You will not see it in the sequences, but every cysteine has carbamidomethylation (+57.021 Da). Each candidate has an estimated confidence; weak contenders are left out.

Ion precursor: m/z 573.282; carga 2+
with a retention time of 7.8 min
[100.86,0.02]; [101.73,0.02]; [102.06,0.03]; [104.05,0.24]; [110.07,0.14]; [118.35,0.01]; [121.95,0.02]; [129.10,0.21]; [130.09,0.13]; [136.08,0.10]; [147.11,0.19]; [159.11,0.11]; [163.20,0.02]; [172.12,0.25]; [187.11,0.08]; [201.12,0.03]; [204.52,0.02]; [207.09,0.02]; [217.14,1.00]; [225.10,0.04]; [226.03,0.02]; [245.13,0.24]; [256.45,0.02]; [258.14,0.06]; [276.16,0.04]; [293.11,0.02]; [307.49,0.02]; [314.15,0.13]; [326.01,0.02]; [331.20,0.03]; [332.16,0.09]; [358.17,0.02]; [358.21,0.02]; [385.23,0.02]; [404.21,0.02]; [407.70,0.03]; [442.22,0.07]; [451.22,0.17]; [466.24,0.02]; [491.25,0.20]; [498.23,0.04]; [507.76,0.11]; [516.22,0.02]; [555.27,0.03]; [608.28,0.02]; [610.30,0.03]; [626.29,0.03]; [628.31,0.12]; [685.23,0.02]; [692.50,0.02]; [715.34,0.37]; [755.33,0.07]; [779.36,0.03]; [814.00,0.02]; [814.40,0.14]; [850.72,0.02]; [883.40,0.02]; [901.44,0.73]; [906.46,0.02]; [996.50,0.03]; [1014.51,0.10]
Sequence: MLSVSHSQEK
How sure: 90%
Alternative assignments: -
Molecular formula: C47H80N14O17S | Theoretical neutral mass: 1144.5547 Da | Explained intensity: 83% | Bond coverage: 9 of 9 | Protein match: 7-alpha-hydroxycholest-4-en-3-one 12-alpha-hydroxylase (CYP8B1, Q9UNU6) | Position in protein: 239-248 | Taxon: Homo sapiens | Measured neutral mass: 1144.549 Da
Interpreted peaks: 102.06 [E immonium], 104.05 [M immonium], 110.07 [H immonium], 129.10 [y_1-H2O], 130.09 [y_1-NH3], 147.11 [y_1], 159.11 [internal SV-CO], 187.11 [internal SV], 201.12 [internal LS], 207.09 [internal SH-H2O], 217.14 [a_2], 225.10 [internal SH], 245.13 [b_2], 258.14 [y_2-H2O], 276.16 [y_2], 314.15 [b_3-H2O], 332.16 [b_3], 358.17 [y_6²⁺], 404.21 [y_3], 407.70 [y_7²⁺], 442.22 [y_8-H2O²⁺], 451.22 [y_8²⁺], 491.25 [y_4], 507.76 [y_9²⁺], 610.30 [y_5-H2O], 628.31 [y_5], 715.34 [y_6], 814.40 [y_7], 901.44 [y_8], 996.50 [y_9-H2O], 1014.51 [y_9]

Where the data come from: The sample was obtained from Homo sapiens. The sample: method: Q Exactive, LC-MS/MS. The enzyme used for digestion was trypsin. Fragmented using HCD.